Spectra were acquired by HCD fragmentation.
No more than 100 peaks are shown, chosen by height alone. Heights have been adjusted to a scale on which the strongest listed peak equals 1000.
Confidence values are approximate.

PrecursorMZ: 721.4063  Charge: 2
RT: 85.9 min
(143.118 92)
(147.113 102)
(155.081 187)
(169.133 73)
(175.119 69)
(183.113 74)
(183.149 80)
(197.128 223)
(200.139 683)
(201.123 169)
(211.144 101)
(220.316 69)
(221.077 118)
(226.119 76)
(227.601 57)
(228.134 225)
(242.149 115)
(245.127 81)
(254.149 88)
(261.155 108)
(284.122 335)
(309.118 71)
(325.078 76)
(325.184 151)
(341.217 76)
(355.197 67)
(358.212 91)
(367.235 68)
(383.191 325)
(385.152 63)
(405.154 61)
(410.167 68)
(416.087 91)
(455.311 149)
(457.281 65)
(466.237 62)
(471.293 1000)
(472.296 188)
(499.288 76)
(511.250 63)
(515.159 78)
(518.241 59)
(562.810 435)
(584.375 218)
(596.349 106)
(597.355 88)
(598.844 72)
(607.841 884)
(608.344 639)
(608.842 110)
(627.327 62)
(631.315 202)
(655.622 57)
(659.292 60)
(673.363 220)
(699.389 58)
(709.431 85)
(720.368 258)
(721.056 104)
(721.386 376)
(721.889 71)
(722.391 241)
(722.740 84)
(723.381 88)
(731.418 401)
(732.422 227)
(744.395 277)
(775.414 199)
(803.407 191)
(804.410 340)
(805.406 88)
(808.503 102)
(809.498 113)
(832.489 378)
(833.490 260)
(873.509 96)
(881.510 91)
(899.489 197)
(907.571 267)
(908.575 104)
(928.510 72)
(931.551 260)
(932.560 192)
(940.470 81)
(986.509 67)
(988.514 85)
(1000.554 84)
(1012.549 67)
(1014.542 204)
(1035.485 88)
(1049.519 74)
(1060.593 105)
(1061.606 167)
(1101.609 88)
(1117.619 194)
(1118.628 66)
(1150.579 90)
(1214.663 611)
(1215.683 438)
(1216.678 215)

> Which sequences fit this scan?
NLPGEVTFLPLNK (near certain)

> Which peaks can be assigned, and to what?
- y1+, 147.11
- a2+, 200.14
- b2+, 228.13
- y2+, 261.16
- internal PGE, 284.12
- b3+, 325.18
- internal FLP, 358.21
- internal PGEV, 383.19
- y8-H2O++, 457.28
- y4+, 471.29
- y4+ iso1, 472.30
- b5+, 511.25
- y5+, 584.38
- y11-H2O++, 598.84
- y11++, 607.84
- y11++ iso1, 608.34
- y11++ iso2, 608.84
- y7+, 832.49
- y7+ iso1, 833.49
- y8+, 931.55
- y8+ iso1, 932.56
- y9+, 1060.59
- y10+, 1117.62
- y10+ iso1, 1118.63
- y11+, 1214.66

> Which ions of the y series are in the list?
y1, y2, y4, y5, y7, y8, y9, y10 and y11.

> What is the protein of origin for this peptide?
Structural maintenance of chromosomes protein 3 (SMC3, Q9UQE7), residues 580 to 592.

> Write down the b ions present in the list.
b2, b3 and b5.

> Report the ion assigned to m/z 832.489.
m/z 832.489 is identified as y7+, representing the last 7 residues (TFLPLNK), charge 1+.